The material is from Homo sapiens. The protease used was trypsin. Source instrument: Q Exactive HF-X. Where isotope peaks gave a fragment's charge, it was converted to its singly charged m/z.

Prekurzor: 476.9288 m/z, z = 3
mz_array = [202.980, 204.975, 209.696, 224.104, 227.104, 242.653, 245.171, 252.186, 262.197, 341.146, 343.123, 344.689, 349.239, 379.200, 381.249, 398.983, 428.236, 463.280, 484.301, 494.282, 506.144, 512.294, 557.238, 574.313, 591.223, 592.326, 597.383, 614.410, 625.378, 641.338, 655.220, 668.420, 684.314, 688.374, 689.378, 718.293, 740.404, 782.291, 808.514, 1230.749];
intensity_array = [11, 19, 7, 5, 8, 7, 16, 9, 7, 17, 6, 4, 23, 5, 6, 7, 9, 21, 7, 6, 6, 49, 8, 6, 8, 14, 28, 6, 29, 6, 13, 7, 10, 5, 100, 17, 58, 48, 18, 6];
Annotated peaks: {"y(2)": 252.186, "y(3)": 349.239, "y(4)": 463.280, "y(5)": 592.326, "y(6)": 689.378, "b(2)": 262.197, "b(4)": 512.294, "b(5)": 625.378, "b(6)": 740.404, "y(5)-H2O": 574.313, "b(2)-NH3": 245.171, "b(4)-H2O": 494.282, "a(4)": 484.301, "a(5)": 597.383, "int(PE)": 227.104, "int(PEN)": 341.146}
Proposed sequence: VR[+6.0201]YSLDPENPTK[+4.0251], 99%
Modified residues: a heavy SILAC label on R2 and a SILAC label on K12
Molecular formula: C56[13C]6H95[2H]4N17O21
Theoretical neutral mass: 1427.7654 Da
Mass error: -0.6 ppm
Matched intensity: 62%
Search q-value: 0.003
Source protein: Large ribosomal subunit protein uL22 (RPL17, P18621)
Residues: 2-13
Protein's organism: Homo sapiens
Measured neutral mass: 1427.765 Da
Order not fixed by the main ion series: V1-R2, Y3-S4, T11-K12